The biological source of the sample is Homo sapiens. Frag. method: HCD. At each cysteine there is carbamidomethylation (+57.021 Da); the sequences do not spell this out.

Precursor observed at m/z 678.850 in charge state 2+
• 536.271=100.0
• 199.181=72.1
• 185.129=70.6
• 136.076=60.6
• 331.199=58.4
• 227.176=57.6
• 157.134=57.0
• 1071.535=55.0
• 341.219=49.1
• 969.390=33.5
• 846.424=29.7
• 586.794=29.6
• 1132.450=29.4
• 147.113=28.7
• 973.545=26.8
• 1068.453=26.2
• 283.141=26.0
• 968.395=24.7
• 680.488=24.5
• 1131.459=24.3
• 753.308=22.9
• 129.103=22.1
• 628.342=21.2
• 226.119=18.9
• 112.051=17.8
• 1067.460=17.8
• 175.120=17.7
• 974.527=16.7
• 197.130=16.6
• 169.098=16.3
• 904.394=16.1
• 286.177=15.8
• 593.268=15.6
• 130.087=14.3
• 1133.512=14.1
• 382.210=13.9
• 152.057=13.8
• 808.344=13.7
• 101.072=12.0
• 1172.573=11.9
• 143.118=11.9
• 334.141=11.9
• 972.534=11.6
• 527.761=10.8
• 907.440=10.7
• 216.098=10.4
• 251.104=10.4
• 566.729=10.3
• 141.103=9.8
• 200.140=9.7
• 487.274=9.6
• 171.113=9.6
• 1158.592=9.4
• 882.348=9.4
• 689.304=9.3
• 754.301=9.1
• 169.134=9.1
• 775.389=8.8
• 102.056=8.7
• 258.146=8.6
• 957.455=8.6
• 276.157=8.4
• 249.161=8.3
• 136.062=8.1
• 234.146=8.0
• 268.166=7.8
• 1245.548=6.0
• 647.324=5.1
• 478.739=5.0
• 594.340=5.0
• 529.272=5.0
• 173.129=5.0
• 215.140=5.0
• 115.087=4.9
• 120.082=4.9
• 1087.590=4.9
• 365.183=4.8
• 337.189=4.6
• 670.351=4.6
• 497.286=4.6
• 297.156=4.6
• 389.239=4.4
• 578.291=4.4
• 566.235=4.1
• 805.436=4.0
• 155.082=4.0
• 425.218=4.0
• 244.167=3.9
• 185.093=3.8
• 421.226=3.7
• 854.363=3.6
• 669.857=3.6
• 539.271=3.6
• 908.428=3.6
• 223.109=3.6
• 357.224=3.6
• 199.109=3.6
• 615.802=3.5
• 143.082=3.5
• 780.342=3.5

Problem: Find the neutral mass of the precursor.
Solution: Result 1355.685 Da; calc: (m/z − 1.00728) × 2.

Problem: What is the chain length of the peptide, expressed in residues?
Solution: A total of 12 residues.

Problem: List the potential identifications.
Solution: AITPQAQEELQ(deam)K
Confidence in the match: confident

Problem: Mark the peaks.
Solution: 101.07: imm. Q | 102.06: imm. E | 129.10: y1-H2O | 130.09: y1-NH3 | 147.11: y1 | 157.13: a2 | 185.13: b2 | 258.15: y2-H2O | 268.17: b3-H2O | 276.16: y2 | 286.18: b3 | 297.16: int(PQA) | 389.24: y3 | 425.22: int(PQAQ) | 478.74: y8-H2O++ | 527.76: y9-NH3++ | 536.27: y9++ | 586.79: y10++ | 647.32: y5 | 669.86: p-H2O++ | 775.39: y6 | 846.42: y7 | 957.46: y8-NH3 | 1071.54: y9 | 1172.57: y10

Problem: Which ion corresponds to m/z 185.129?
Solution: It is b2 at m/z 185.129: the first 2 residues (AI), charge 1+.